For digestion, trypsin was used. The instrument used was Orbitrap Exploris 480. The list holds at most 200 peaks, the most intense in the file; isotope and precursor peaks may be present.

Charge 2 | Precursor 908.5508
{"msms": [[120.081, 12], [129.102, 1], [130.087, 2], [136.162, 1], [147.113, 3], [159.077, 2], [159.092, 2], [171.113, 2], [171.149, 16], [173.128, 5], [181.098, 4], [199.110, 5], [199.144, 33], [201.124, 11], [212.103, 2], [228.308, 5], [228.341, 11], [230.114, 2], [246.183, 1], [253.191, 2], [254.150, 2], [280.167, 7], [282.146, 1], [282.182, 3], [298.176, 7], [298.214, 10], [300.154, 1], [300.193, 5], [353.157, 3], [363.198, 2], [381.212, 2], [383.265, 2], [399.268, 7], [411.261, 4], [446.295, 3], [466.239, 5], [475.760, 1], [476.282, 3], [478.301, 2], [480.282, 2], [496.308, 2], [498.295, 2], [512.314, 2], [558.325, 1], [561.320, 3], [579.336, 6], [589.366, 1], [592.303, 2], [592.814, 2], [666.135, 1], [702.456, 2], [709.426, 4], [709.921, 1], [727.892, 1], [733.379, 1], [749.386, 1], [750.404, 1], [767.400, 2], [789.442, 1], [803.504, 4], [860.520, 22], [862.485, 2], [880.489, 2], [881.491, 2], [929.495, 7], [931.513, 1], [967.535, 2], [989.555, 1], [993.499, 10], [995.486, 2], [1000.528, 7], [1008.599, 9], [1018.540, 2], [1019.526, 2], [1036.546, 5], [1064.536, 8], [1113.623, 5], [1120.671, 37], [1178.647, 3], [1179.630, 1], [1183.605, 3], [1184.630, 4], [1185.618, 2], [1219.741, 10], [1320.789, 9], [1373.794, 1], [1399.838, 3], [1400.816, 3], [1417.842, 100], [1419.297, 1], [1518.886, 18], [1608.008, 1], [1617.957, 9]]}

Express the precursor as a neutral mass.
1815.087 Da, which is the difference m/z − 1.00728 multiplied by 2.

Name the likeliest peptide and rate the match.
VVVTPTVIFGTLILSTR [0.99]

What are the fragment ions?
y3: 363.198
y4: 476.282
y5: 589.366
y6: 702.456
y7: 803.504
y8: 860.520
y10: 1120.671
y11: 1219.741
y12: 1320.789
y13: 1417.842
y13++: 709.426
y14: 1518.886
y15: 1617.957
b2: 199.144
b3: 298.214
b5: 496.308
y13-H2O: 1399.838
y13-NH3: 1400.816
b5-H2O: 478.301
a2: 171.149
internal GT: 159.077
internal VT-CO: 173.128
internal VT: 201.124
internal VTP-H2O: 280.167
internal TPT-H2O: 282.146
internal VVT-H2O: 282.182
internal VTP: 298.176
internal TPT: 300.154
internal VVT: 300.193
internal PTVI: 411.261
internal PTVIF: 558.325
imm F: 120.081
y13++ isotope: 709.921

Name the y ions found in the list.
y3, y4, y5, y6, y7, y8, y10, y11, y12, y13, y14 and y15.

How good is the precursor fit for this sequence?
The deviation from the calculated m/z of 908.5508 is 0.0 ppm.